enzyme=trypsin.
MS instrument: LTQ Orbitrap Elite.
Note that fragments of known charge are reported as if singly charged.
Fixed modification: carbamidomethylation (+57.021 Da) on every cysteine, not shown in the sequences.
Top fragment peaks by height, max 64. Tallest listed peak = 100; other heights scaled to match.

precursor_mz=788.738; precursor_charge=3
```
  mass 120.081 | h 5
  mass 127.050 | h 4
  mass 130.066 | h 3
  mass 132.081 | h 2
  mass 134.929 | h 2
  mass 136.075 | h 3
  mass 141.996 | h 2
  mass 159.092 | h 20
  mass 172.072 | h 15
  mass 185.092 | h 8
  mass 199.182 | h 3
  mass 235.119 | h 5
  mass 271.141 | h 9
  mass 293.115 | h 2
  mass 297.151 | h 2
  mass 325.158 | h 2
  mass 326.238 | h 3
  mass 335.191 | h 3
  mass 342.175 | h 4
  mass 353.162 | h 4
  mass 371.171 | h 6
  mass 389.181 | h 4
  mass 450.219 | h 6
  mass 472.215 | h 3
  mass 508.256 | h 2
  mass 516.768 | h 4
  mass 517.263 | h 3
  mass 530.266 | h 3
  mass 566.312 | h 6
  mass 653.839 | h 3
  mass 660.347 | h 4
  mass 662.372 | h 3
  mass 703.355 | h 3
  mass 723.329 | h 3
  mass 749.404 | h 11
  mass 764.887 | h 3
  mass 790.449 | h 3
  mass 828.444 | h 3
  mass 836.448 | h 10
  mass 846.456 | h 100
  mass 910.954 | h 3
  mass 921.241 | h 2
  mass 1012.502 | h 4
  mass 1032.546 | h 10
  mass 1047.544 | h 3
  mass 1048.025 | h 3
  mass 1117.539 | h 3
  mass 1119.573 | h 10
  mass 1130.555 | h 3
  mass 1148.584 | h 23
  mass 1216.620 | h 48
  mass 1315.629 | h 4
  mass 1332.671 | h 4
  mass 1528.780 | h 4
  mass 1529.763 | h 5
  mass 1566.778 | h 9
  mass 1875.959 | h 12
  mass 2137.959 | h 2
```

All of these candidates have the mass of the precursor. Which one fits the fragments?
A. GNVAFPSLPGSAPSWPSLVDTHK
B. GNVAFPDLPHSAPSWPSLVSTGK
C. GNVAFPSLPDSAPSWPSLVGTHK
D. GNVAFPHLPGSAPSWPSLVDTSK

Choose D, GNVAFPHLPGSAPSWPSLVDTSK. Matches among the b and y ions: 6 for A, 5 for B, 6 for C and 19 for D.

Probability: 0.99
Explained peaks:
* 335.19 = y3
* 450.22 = y4
* 662.37 = y6
* 749.40 = y7
* 846.46 = y8
* 1032.55 = y9
* 516.77 = y9(2+)
* 1119.57 = y10
* 1216.62 = y11
* 1528.78 = y15
* 764.89 = y15(2+)
* 1875.96 = y18
* 1047.54 = y20(2+)
* 172.07 = b2
* 271.14 = b3
* 342.18 = b4
* 836.45 = b8
* 1148.58 = b12
* 1332.67 = b14
* 159.09 = y3-18(2+)
* 828.44 = y8-18
* 508.26 = y9-17(2+)
* 472.22 = b5-17
* 530.27 = b11-18(2+)
* 1315.63 = b14-17
* 185.09 = int PS
* 235.12 = int PH
* 353.16 = int PSW-18
* 371.17 = int PSW
* 120.08 = Imm-F